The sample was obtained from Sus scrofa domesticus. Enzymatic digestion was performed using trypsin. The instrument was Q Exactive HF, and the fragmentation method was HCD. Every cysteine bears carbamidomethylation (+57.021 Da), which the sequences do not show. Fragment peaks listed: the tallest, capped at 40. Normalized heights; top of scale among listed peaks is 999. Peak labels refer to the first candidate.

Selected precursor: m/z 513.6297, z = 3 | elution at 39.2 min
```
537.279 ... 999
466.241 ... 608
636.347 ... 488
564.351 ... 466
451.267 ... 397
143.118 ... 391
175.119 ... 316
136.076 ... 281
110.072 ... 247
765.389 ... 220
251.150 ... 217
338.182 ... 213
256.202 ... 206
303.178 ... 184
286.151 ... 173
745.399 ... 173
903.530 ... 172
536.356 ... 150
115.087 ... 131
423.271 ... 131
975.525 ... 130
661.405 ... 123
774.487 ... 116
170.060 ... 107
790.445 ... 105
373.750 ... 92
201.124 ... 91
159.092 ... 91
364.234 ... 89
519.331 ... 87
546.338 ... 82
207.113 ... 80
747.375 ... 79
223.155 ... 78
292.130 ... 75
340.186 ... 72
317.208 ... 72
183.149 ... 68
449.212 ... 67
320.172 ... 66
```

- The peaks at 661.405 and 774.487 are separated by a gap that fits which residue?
  Measured gap 113.082 versus residue mass 113.084: a match to leucine or isoleucine (L/I).

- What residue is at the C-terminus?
  R (arginine).

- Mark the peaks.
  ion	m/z
y(1) +R	175.119
y(2) +Q	303.178
y(3) +Y	466.241
y(4) +A	537.279
y(5) +V	636.347
y(6) +E	765.389
y(8) +PL	975.525
b(2) +LS	201.124
b(4) +IH	451.267
b(5) +L	564.351
b(6) +P	661.405
b(7) +L	774.487
b(8) +E	903.530
y(2)-NH3	286.151
y(3)-NH3	449.212
y(6)-H2O	747.375
b(5)-H2O	546.338
a(4)	423.271
a(5)	536.356
internal IH-CO	223.155
internal IH	251.150
internal YQ	292.130
internal SIH-H2O	320.172
internal SIH	338.182
internal PLE	340.186
internal IHL	364.234
Imm-H	110.072
Imm-Y	136.076

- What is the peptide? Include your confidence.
  #1 LSIHLPLEVAYQR (probable, 90%)
#2 LSHILPLEVAYQR (outside chance, 10%)
These differ by one swap of neighbours.

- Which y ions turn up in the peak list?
  y1, y2, y3, y4, y5, y6 and y8.

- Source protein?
  Plectin (A0A8D0NHE9), residues 4573 to 4585 (shared; other genes: 28).

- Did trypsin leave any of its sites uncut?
  No.

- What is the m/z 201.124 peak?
  m/z 201.124: b(2), the first 2 residues (LS), charge 1+.